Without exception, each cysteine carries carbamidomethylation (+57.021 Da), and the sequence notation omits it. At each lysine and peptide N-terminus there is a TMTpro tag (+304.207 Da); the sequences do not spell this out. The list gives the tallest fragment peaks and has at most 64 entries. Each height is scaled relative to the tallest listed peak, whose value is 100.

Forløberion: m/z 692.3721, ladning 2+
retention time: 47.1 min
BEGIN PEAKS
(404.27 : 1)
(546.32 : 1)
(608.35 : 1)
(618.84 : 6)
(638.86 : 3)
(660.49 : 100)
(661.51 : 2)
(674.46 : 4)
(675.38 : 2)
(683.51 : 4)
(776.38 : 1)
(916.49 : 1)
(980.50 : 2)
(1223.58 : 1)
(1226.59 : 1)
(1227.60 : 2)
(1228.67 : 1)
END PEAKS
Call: VGM(ox)PYVNQR (prob. 90%)
Molecular formula: C54[13C]7H99N15[15N]2O17S
Calculated monoisotopic mass: 1382.7301 Da
Mass error: -0.3 ppm
Share of listed intensity explained: 7%
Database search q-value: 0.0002
Protein match: Small ribosomal subunit protein uS2 (rpsB, A0A291QG86)
Location: 87-95
Measured neutral mass: 1382.730 Da
Interpreted peaks:
BEGIN PEAKS
(404.27 : 1) = b1
(546.32 : 1) = ?
(608.35 : 1) = b3
(618.84 : 6) = ?
(638.86 : 3) = ?
(660.49 : 100) = ?
(661.51 : 2) = ?
(674.46 : 4) = ?
(675.38 : 2) = ?
(683.51 : 4) = precursor-H2O++
(776.38 : 1) = ?
(916.49 : 1) = ?
(980.50 : 2) = y8
(1223.58 : 1) = ?
(1226.59 : 1) = ?
(1227.60 : 2) = ?
(1228.67 : 1) = ?
END PEAKS

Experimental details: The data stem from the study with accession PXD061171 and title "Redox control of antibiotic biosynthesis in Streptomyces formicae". This sample is of Streptomyces formicae origin. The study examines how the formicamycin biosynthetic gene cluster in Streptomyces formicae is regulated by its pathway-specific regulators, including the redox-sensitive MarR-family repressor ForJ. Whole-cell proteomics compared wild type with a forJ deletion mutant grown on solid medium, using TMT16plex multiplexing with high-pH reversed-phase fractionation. Sample conditions: material: whole-cell biomass; medium: SFM agar; time: 5 days growth. Digestion of the proteins employed trypsin. Spectra were recorded on Orbitrap Eclipse using CID fragmentation. Fragment tolerance: 0.5 m/z.